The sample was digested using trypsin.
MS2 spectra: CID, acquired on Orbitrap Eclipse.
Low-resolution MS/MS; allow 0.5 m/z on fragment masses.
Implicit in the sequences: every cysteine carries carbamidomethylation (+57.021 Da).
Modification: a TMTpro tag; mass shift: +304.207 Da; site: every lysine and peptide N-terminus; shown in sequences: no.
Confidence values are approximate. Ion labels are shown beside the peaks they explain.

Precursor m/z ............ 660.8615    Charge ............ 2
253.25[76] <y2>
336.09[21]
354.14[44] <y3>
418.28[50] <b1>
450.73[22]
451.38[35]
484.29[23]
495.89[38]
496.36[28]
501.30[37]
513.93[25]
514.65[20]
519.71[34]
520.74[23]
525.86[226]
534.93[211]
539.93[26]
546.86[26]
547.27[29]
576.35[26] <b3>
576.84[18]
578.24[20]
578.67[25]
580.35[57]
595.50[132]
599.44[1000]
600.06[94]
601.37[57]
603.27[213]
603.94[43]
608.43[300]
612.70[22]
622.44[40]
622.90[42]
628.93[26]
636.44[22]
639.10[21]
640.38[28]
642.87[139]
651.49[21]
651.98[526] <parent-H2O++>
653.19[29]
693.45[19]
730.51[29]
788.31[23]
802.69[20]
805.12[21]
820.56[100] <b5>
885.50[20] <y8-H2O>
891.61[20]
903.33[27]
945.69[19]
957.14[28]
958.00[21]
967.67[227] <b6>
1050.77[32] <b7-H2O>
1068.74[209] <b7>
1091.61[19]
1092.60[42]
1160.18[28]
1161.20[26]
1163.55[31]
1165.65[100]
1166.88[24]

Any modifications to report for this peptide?
None to report.

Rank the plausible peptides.
* LTGPFFTFS [0.99]

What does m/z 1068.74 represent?
The peak at m/z 1068.74 belongs to b7, i.e. the first 7 residues (LTGPFFT), charge 1+.

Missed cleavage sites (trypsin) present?
Count: 0.

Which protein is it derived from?
DnaJ homolog subfamily B member 2 (Dnajb2, Q9QYI5), residues 133 to 141.

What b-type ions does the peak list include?
b1, b3, b5, b6 and b7.